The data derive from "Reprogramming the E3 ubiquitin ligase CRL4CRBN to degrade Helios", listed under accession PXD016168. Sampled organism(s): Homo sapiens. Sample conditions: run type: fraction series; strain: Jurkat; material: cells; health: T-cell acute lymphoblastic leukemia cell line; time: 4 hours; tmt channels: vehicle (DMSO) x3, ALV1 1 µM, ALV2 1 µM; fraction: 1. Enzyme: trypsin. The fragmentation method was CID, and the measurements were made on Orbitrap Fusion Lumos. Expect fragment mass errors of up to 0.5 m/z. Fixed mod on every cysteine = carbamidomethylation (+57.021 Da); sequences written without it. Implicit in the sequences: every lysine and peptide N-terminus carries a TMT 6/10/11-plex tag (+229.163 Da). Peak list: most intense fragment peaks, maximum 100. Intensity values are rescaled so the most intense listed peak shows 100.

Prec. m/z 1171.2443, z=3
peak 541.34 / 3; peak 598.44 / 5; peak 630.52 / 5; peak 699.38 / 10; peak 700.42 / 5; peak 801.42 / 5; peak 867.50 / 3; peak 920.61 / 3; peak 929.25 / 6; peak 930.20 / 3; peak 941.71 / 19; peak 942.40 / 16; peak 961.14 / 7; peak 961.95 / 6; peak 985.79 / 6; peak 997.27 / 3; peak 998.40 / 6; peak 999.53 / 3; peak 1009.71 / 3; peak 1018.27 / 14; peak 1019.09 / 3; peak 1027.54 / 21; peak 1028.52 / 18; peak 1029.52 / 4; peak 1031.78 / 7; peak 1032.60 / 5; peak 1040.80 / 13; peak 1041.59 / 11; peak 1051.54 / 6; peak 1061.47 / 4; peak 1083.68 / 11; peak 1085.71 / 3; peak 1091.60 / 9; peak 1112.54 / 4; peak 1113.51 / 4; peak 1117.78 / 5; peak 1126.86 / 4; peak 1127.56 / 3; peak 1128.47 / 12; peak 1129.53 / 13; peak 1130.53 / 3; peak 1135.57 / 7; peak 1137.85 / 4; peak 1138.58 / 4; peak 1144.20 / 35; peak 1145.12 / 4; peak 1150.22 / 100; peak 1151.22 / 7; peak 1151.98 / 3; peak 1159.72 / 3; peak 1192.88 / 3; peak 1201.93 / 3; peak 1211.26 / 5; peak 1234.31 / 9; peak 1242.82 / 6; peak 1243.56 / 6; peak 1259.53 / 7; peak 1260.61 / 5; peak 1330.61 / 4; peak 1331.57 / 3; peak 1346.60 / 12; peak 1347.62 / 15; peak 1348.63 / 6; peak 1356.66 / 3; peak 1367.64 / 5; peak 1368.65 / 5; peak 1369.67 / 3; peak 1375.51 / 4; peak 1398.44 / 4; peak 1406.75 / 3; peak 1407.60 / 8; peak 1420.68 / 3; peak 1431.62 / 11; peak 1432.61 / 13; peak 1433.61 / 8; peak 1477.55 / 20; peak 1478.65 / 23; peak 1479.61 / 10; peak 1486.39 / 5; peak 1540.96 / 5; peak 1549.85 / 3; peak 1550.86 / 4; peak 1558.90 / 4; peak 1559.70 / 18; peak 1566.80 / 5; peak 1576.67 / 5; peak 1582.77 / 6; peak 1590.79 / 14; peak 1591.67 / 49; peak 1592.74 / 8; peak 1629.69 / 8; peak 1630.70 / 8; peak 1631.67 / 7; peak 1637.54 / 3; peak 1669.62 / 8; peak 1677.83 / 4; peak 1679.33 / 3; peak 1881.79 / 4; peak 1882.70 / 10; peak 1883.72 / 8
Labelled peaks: 801.42 [y(6)]; 1027.54 [y(8) +PE]; 1128.47 [y(9) +T]; 1259.53 [y(10) +M]; 1346.60 [y(11) +S]; 1477.55 [y(12) +M]; 1590.79 [y(13) +I]; 1881.79 [y(16) +PGH]; 941.71 [y(16)^2+]; 1040.80 [y(18)^2+ +PT]; 1591.67 [y(29)^2+]; 541.34 [b(3) +TPI]; 598.44 [b(4) +G]; 699.38 [b(5) +T]; 867.50 [b(7) +PA]; 1129.53 [b(9) +M[+15.9949]N[+0.9840]]; 1432.61 [b(12) +MAT]; 1018.27 [b(18)^2+]; 1083.68 [b(19)^2+ +M]; 1669.62 [b(29)^2+]; 1112.54 [b(9)-17]; 1234.31 [b(22)-18^2+]; 1347.62 [b(24)-17^2+ or b(24)-18^2+]; 700.42 [b(5) 13C]; 1113.51 [b(9)-17 13C]; 1130.53 [b(9) 13C]; 1433.61 [b(12) 13C]; 1478.65 [y(12) 13C]
Ranking:
  TPIGTPAM[+15.9949]N[+0.9840]MATPTPGHIMSMTPEQLQAWR [weak, 55%]
  TPIGTPAMN[+0.9840]M[+15.9949]ATPTPGHIMSMTPEQLQAWR [very weak, 30%]
  another sequence or form [very weak, 15%]
The peaks do not settle the modification site.
Protein's organism: Homo sapiens
Observed mass: 3510.711 Da